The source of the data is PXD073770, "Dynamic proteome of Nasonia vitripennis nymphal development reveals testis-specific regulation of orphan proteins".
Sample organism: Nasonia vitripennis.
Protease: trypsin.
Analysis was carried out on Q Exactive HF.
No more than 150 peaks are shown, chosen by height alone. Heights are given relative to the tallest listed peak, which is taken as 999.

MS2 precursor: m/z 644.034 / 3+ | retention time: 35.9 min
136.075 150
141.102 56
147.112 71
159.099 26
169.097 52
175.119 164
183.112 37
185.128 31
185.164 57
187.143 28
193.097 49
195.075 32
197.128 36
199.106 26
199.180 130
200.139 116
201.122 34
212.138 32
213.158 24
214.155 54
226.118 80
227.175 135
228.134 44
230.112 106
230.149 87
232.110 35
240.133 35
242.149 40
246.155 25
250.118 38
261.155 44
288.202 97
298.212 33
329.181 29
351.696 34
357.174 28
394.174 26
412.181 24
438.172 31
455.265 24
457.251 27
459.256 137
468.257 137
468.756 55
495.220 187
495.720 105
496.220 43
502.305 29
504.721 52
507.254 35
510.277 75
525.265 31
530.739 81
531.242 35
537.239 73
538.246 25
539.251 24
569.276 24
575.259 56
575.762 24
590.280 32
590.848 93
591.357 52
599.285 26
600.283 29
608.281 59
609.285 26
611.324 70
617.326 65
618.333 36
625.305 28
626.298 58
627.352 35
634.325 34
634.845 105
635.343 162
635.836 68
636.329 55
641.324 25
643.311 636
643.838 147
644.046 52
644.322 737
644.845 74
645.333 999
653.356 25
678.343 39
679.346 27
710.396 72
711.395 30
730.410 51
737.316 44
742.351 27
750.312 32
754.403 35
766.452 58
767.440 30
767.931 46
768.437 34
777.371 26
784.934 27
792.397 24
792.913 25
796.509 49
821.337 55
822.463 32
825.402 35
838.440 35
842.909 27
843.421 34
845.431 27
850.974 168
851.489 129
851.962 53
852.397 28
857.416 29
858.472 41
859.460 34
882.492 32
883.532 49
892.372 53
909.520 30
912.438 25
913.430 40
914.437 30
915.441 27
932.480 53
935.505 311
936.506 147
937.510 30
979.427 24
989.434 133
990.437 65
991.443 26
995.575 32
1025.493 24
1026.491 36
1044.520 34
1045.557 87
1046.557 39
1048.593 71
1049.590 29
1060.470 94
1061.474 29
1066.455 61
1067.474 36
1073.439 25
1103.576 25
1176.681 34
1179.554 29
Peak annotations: {"175.119": "y1 +R", "510.277": "y4 +PHT", "611.324": "y5 +T", "710.396": "y6 +V", "935.505": "y8 +PQ", "468.257": "y8^2", "1048.593": "y9 +L", "1176.681": "y10 +K", "822.463": "y15^2", "850.974": "y16^2 +G", "230.149": "b2 +TK", "641.324": "b7", "754.403": "b8 +L", "882.492": "b9 +K", "995.575": "b10 +L", "459.256": "y8-H2O^2", "212.138": "b2-H2O", "329.181": "internal QVT", "468.756": "y8^2 iso1", "711.395": "y6 iso1", "936.506": "y8 iso1", "937.510": "y8 iso2", "1049.590": "y9 iso1"}
What it could be:
#1 TKGPDAALKLPQVTPHTR - very strong
Molecular formula: C85H144N26O25 | Intensity explained: 18% | Bonds covered: 10 of 17 | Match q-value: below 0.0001 | Source protein: AAA+ ATPase domain-containing protein (A0A7M7LJG5) | Residues whose order the peaks leave open: T1-K2, P4-A7, P11-Q12, P15-T17
Probably mixed in: NLEANAHLSSDSTGEDIR, charge 3, m/z 643.63; its peaks: b2 228.134, y2 288.202, b3 357.174, y7 777.371, y9 979.427, y10 1066.455